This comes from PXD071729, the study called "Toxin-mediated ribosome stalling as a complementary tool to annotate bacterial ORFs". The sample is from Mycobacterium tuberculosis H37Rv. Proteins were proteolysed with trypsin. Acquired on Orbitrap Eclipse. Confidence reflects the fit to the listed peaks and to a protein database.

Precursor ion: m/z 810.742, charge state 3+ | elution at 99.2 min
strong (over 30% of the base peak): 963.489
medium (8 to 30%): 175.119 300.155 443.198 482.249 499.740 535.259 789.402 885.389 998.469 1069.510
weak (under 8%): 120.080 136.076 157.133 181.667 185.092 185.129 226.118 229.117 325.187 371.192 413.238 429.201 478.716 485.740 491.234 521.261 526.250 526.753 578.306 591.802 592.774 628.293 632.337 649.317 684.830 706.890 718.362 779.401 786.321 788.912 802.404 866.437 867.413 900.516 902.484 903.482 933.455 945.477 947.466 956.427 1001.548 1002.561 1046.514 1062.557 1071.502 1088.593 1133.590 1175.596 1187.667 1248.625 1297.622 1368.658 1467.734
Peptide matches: {"EC[Carbamidomethyl]RPENVIAIDAVPSFGTLADR": "99%"}
PTMs: carbamidomethylation on C2
Elemental formula: C104H168N30O35S
Monoisotopic mass: 2429.2009 Da
Explained intensity: 72%
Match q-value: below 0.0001
Protein: Probable conserved membrane protein (Rv3888c, O05456)
Species: Mycobacterium tuberculosis
Measured neutral mass: 2429.204 Da
Peak annotations: F immonium at 120.080, int. IA-CO at 157.133, y1 at 175.119, int. PS at 185.092, int. IA at 185.129, int. ID at 229.117, int. AID at 300.155, int. AIDA at 371.192, int. IAID at 413.238, b7(2+) at 443.198, y9(2+) at 482.249, b8(2+) at 499.740, b9-H2O(2+) at 526.250, b9(2+) at 535.259, b10(2+) at 591.802, y6 at 632.337, b11(2+) at 649.317, b12(2+) at 684.830, y7 at 779.401, b6 at 786.321, y8 at 866.437, b7 at 885.389, y9-H2O at 945.477, y9 at 963.489, b8 at 998.469, y10 at 1062.557, b9 at 1069.510, y11 at 1133.590, y12 at 1248.625, b11 at 1297.622, b12 at 1368.658, b13 at 1467.734
Probable co-eluting peptide: ADFDAVVLAGGATAWR (2+), giving y7 at 718.362, y8 at 789.402, y9 at 902.484, y10 at 1001.548